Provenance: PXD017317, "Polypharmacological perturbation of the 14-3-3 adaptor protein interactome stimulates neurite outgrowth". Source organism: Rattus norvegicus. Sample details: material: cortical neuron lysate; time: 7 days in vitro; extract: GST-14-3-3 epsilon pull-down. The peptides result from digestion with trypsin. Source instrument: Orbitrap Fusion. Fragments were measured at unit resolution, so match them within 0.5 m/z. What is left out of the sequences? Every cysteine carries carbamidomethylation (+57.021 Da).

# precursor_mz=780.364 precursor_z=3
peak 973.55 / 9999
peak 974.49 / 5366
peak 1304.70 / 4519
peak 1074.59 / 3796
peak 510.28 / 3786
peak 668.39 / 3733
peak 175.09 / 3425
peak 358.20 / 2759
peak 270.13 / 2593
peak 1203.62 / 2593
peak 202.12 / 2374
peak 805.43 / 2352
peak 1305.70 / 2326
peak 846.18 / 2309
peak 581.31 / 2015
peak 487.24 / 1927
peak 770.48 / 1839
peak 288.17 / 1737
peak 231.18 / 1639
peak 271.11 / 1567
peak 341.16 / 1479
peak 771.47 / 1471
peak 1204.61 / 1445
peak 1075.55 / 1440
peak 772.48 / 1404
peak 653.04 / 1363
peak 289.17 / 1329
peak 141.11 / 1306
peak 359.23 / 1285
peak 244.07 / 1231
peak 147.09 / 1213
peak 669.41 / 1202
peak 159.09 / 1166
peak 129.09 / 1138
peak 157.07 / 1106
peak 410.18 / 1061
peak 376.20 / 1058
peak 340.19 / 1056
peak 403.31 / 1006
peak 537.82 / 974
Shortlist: {"SSNSSSVGTEVTETPAHSAPHTR": "near certain"}
Chemical formula: C94H151N31O39
Intensity explained: 71%
Bonds covered: 10 of 22
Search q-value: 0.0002
Precursor neutral mass: 2338.070 Da
Order not fixed by the main ion series: S1-S4, S5-V7, G8-V11, P15-A16, P20-R23
Assigned peaks:
a2: 147.09
b2-H2O or y1-H2O: 157.07
b2 or y1: 175.09
b4-H2O: 358.20
b4: 376.20
y7 2+: 403.31
y9 2+: 487.24
y4: 510.28
y10 2+: 537.82
y5: 581.31
y12 2+: 653.04
y6: 668.39
y6 13C: 669.41
y7: 805.43
y16 2+: 846.18
y9: 973.55
y9 13C: 974.49
y10: 1074.59
y10 13C: 1075.55
y11: 1203.62
y11 13C: 1204.61
y12: 1304.70
y12 13C: 1305.70